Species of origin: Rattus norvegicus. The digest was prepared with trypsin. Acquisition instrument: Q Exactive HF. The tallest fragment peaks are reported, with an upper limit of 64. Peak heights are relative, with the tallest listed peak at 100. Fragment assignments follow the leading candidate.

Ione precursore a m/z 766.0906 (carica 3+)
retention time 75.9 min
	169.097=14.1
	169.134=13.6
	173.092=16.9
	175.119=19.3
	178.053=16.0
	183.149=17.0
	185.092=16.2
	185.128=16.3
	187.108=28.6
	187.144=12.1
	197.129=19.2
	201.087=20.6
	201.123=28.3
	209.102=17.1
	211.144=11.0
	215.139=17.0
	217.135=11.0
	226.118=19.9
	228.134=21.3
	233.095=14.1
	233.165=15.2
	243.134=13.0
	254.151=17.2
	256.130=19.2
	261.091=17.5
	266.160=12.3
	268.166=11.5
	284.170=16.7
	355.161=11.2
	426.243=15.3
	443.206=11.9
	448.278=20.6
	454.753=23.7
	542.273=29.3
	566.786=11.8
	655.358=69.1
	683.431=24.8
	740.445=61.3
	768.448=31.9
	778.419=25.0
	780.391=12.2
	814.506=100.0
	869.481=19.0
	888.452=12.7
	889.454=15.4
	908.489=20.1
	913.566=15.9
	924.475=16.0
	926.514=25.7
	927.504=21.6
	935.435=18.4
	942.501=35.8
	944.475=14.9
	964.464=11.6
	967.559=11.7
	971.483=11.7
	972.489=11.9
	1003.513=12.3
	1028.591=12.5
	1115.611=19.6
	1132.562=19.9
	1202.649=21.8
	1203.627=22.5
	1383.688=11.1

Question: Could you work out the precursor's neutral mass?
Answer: It is 2295.250 Da, since (m/z − 1.00728) × 3 gives that value.

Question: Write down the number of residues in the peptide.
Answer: Residues: 23.

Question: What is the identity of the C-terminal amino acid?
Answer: Lysine (K).

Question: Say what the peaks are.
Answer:
* 209.102 = b2+
* 226.118 = internal-GPA
* 254.151 = internal-VPG
* 256.130 = internal-TGP
* 268.166 = internal-PGL
* 426.243 = b8-H2O++
* 443.206 = b4+
* 448.278 = y4+
* 454.753 = b9-H2O++
* 542.273 = b5+
* 655.358 = b6+
* 740.445 = a7+
* 768.448 = b7+
* 814.506 = y8+
* 869.481 = b8+
* 908.489 = b9-H2O+
* 913.566 = y9+
* 926.514 = b9+
* 1028.591 = y10+
* 1115.611 = y11+
* 1202.649 = y12+
* 1383.688 = b14+

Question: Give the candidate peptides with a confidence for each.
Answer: HAAYVLLTGPASSDVPGLVSLTK - 99%

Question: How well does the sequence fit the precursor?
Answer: Computed m/z 766.0898, giving +1.1 ppm error.